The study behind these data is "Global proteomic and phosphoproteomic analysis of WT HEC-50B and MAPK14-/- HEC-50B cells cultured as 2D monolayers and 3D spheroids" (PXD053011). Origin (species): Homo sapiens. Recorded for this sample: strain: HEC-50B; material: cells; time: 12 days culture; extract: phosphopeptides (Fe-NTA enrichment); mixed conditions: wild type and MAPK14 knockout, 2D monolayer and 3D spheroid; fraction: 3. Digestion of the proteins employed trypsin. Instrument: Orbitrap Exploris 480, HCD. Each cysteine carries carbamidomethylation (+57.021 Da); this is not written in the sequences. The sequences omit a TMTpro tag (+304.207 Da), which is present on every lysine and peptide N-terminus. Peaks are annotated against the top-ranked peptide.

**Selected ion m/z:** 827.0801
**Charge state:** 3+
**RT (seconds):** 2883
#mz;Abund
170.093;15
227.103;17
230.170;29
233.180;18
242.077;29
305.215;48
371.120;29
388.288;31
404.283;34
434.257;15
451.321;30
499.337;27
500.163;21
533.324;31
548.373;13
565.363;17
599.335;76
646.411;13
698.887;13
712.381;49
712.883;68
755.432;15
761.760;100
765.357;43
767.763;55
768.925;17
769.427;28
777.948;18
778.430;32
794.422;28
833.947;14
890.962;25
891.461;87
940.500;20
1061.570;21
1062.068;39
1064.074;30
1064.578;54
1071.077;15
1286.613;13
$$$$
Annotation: 305.22: tag ion, 404.28: b1, 533.32: b2, 451.32: y1, 794.42: precursor-H3PO4 3+, 499.34: y4 2+, 565.36: y3, 646.41: b3
Best match: VELS(ph)ES(ph)EEDKGGK
ID confidence: very likely
PTMs: phosphorylation on S4 and phosphorylation on S6; Theoretical neutral mass: 2478.2114 Da; Bond coverage: 6 of 12; Protein: Serine/arginine repetitive matrix protein 1 (SRRM1, Q8IYB3); Location: 460-472; Measured neutral mass: 2478.218 Da; Residues the ladder does not order: S4-D9